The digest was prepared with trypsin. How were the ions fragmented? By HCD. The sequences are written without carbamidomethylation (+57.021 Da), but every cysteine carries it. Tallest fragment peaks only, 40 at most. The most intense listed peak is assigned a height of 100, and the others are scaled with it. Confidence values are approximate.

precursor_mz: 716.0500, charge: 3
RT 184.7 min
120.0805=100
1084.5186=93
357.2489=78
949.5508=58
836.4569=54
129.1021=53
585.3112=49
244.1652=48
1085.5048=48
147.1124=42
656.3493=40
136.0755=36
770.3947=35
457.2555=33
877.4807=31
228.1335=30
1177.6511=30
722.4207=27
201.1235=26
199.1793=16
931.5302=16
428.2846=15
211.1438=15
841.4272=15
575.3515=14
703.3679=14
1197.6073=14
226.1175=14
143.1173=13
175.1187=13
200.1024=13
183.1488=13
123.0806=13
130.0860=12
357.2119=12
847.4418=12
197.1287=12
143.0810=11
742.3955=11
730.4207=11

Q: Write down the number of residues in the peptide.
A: 19 amino acid residues.

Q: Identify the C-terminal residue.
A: K, lysine.

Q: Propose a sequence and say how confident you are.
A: [Acetyl]-GLPFQANAQDIINFFAPLK
Confidence in the match: 0.99

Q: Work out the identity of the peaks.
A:
147.1124,y1
357.2489,y3
428.2846,y4
575.3515,y5
722.4207,y6
836.4569,y7
949.5508,y8
1177.6511,y10
585.3112,b5
656.3493,b6
770.3947,b7
841.4272,b8
1084.5186,b10
1197.6073,b11
129.1021,y1-H2O
130.0860,y1-NH3
183.1488,internal-LP-CO
200.1024,internal-QA
211.1438,internal-LP
228.1335,internal-IN
120.0805,imm(F)

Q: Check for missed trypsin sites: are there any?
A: There are none.